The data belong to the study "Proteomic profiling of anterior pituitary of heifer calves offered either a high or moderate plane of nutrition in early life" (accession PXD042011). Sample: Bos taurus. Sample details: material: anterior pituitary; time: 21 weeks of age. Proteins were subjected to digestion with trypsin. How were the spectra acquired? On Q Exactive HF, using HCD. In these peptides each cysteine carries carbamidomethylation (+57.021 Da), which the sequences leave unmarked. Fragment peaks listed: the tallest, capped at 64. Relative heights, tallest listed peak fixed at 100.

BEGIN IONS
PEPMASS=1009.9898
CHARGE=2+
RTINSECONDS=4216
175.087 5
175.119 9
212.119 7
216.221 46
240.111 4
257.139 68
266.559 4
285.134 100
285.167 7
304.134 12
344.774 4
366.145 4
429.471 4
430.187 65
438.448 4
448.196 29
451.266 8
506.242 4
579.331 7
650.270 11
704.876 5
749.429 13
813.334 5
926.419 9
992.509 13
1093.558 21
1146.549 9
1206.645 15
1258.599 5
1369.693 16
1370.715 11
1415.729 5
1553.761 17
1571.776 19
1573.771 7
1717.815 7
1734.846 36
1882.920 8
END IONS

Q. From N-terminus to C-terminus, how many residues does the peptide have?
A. A total of 15 residues.

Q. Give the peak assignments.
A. y_1 = 175.12; y_3 = 451.27; y_6 = 749.43; y_8 = 992.51; y_9 = 1093.56; y_10 = 1206.65; y_12 = 1571.78; y_13 = 1734.85; b_2 = 285.13; b_3 = 448.20; b_4 = 650.27; b_5 = 813.33; b_6 = 926.42; y_12-H2O = 1553.76; y_13-NH3 = 1717.82; b_3-H2O = 430.19; a_2 = 257.14; int(YW[Oxidation]) = 366.15

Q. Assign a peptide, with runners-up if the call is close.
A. HFYW[Oxidation]YLTNEGIQYLR
Match confidence: highly likely, 90%
Next best: n/a